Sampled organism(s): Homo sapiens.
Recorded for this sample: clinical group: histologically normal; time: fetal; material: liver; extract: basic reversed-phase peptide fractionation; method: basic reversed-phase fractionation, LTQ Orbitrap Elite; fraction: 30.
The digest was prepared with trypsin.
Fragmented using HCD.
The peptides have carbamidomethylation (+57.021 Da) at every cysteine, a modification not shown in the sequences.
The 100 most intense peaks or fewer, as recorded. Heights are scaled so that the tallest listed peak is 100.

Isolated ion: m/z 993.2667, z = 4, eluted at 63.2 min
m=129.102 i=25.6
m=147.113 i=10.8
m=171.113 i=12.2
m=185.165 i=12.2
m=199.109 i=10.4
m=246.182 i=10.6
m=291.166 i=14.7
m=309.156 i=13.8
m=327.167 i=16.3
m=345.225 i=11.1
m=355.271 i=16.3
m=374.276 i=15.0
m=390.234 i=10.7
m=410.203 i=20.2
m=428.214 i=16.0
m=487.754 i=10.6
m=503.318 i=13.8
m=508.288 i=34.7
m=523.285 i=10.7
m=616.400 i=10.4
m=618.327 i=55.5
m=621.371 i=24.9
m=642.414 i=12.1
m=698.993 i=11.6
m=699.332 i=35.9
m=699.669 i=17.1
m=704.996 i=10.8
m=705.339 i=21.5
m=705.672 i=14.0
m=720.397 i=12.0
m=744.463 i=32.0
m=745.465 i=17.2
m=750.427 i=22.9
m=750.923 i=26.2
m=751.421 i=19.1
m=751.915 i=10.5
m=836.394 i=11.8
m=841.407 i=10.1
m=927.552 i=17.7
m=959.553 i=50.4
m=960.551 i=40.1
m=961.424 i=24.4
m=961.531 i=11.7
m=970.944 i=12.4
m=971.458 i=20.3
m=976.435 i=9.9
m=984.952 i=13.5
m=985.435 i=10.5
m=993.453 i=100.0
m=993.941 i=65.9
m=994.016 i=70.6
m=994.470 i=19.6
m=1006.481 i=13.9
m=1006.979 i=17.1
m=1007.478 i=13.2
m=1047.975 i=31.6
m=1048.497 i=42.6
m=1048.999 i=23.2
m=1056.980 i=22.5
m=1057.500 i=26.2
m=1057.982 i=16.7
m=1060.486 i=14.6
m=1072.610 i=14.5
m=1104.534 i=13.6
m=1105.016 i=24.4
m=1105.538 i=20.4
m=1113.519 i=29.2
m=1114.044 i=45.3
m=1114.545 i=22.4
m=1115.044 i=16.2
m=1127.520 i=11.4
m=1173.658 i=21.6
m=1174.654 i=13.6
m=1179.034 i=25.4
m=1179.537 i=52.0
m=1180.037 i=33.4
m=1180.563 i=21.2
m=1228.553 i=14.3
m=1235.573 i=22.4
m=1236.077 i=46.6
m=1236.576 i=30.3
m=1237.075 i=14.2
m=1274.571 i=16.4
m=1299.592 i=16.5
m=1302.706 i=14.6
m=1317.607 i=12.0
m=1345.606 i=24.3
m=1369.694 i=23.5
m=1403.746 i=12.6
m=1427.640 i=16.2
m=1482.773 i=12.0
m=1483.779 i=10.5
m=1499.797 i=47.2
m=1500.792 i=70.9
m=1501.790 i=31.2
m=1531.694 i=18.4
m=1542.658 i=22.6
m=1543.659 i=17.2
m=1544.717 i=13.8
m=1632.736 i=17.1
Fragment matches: 959.553 y(9), 960.551 y(9) iso1, 508.288 b(5), 744.463 y(7), 1047.975 b(21)-H2O^2, 750.923 y(14)^2 iso1, 129.102 y(1)-H2O, 621.371 b(6), 750.427 y(14)^2, 1056.980 b(21)^2, 751.421 y(14)^2 iso2, 745.465 y(7) iso1, 1006.979 b(20)^2 iso1, 327.167 internal PTQ, 428.214 internal PTQT, 374.276 y(3), 1006.481 b(20)^2, 309.156 internal PTQ-H2O, 503.318 y(4), 1104.534 b(22)-H2O^2, 1007.478 b(20)^2 iso2, 970.944 b(19)^2, 185.165 a(2), 147.113 y(1), 704.996 b(21)^3, 487.754 b(9)^2, 246.182 y(2), 616.400 y(5), 841.407 b(16)^2
Possible peptides:
1) VISHAISEHVEDAGVHSGDATLMLPTQTISQGAIEKVK selected as M+1 [fair, 70%]
2) VISHAISEHVEDAGVHSGDATLMLPTQ[Deamidated]TISQGAIEKVK [speculative, 20%]
The 1 Da shift has two readings: isotope or deamidation.
Protein match: Carbamoyl-phosphate synthase [ammonia], mitochondrial (CPS1, P31327); Position in protein: 1187-1224; Species: Homo sapiens; Measured neutral mass: 3969.038 Da (M+1 peak)
Probably mixed in: KLITSVADVVNNDPMVGSK, 2+, precursor 994.03. Ions: 291.166 y(3), 355.271 b(3), 390.234 y(4), 618.327 y(6), 642.414 b(6), 927.552 b(9)